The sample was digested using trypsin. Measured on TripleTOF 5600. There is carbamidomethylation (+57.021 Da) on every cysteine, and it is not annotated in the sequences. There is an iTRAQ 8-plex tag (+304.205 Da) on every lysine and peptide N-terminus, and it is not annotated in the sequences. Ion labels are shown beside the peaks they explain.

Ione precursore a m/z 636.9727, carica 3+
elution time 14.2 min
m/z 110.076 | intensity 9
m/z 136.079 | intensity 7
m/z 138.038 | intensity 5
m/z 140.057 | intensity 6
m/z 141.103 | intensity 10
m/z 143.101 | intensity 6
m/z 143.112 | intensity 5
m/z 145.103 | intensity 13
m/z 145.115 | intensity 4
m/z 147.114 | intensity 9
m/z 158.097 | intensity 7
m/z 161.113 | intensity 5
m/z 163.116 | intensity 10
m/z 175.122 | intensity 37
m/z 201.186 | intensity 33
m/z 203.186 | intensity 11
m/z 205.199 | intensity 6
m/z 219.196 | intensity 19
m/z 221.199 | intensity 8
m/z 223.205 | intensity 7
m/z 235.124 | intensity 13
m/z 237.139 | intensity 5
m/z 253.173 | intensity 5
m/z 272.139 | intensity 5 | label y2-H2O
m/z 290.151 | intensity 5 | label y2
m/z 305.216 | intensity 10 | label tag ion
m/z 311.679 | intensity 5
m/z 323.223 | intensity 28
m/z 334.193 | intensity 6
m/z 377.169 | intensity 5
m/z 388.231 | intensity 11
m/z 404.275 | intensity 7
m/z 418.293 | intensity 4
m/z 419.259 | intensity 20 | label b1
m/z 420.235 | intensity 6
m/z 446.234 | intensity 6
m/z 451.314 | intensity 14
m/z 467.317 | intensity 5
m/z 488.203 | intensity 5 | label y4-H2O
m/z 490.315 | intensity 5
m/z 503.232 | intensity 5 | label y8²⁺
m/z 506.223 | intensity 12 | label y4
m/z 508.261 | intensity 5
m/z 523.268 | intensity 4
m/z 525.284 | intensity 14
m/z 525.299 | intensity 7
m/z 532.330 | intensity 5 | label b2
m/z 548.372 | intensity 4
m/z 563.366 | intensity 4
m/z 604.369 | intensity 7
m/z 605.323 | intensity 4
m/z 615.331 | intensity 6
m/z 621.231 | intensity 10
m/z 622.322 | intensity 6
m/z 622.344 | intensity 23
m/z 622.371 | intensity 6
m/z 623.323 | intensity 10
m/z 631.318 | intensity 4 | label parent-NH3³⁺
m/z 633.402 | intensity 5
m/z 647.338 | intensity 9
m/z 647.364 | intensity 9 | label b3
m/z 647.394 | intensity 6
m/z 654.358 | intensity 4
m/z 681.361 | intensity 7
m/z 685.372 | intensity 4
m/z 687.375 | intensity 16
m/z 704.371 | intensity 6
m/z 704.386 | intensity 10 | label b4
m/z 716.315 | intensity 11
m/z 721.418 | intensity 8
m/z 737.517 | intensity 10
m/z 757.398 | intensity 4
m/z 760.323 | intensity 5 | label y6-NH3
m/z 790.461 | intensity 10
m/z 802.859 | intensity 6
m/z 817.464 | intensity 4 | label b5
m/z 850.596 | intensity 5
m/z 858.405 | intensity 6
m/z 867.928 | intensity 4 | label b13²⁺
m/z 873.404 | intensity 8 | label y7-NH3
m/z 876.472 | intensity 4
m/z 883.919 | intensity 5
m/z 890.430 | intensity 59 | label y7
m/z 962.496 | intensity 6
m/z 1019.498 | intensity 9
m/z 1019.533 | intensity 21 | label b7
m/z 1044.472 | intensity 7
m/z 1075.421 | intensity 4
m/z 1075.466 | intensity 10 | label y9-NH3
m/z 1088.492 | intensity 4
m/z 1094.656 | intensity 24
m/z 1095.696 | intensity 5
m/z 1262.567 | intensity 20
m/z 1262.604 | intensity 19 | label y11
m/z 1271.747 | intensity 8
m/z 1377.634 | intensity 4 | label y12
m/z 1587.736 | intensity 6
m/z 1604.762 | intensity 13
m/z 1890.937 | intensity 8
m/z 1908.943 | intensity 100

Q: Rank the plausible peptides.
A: {"NLDGISDIRDESDR": "99%"}

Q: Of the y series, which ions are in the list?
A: y2, y4, y7, y8, y11 and y12.

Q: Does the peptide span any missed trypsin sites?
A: The peptide has 1, after R9.

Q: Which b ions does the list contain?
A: b1, b2, b3, b4, b5, b7 and b13.